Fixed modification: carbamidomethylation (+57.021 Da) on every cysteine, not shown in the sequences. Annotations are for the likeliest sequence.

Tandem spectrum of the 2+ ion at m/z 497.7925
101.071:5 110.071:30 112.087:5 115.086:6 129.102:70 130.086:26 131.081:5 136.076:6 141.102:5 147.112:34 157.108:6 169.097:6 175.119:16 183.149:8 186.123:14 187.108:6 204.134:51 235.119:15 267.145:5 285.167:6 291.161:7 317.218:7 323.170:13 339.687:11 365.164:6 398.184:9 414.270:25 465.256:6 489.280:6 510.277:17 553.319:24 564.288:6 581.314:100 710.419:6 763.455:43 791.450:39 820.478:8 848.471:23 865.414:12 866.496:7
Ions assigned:
* 147.112 = y1 +K
* 204.134 = y2 +G
* 317.218 = y3 +L
* 414.270 = y4 +P
* 710.419 = y8
* 285.167 = b2 +RQ
* 510.277 = b5 +PGA
* 581.314 = b6 +A
* 291.161 = b6^2
* 339.687 = b7^2 +P
* 791.450 = b8 +L
* 848.471 = b9 +G
* 129.102 = y1-H2O
* 130.086 = y1-NH3
* 186.123 = y2-H2O
* 187.108 = y2-NH3
* 564.288 = b6-NH3
* 553.319 = a6
* 763.455 = a8
* 820.478 = a9
* 489.280 = precursor-NH3^2
* 141.102 = int. AP-CO
* 169.097 = int. AP
* 101.071 = imm(Q)
* 112.087 = imm(R-NH3)
Candidate: RQPGAAPLGK, probability 0.99
Modifications: none; Error: -1.5 ppm; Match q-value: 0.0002; Source protein: Proline-rich basic protein 1 (PROB1, E7EW31); Organism: Homo sapiens

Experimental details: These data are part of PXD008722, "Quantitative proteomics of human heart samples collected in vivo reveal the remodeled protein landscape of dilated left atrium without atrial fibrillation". Sample origin: Homo sapiens. Experimental condition: material: right atrium biopsy; clinical group: mitral valve regurgitation; fraction: 11. Peptides were produced with trypsin as the protease. The mass spectrometer used was Q Exactive, with HCD as the fragmentation method.